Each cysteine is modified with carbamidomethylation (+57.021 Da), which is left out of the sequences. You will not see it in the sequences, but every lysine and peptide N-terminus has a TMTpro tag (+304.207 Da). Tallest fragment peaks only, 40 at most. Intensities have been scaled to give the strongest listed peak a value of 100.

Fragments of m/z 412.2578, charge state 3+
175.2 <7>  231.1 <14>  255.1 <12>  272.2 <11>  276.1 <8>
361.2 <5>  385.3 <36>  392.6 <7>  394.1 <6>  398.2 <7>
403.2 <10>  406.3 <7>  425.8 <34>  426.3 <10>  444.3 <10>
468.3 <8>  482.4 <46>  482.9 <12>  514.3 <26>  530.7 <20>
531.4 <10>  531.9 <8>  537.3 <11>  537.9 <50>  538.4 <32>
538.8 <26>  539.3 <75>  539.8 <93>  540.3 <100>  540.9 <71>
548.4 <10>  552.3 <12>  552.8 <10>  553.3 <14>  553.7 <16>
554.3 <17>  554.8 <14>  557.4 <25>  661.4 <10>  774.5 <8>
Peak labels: 175.2 y(1), 231.1 b(1)²⁺, 255.1 y(2)-NH3, 272.2 y(2), 361.2 b(3)²⁺, 385.3 y(3), 406.3 precursor-H2O³⁺, 425.8 b(4)²⁺, 482.4 b(5)²⁺, 514.3 y(4), 530.7 b(6)²⁺, 557.4 b(2)-NH3, 661.4 y(5), 774.5 y(6)
Peptide: RLFELPR
Estimated probability: 99%
Modifications: only the fixed ones; Error: -0.2 ppm; Matched intensity: 29%; Precursor neutral mass: 1233.752 Da; Residues whose order the peaks leave open: none

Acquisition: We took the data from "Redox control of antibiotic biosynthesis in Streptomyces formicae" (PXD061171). The sample under study is from Streptomyces formicae. Recorded for this sample: material: whole-cell biomass; medium: SFM agar; time: 5 days growth. The protein sample was treated with trypsin for digestion. Fragmentation: CID; instrument: Orbitrap Eclipse. Fragment m/z values are accurate only to about 0.5.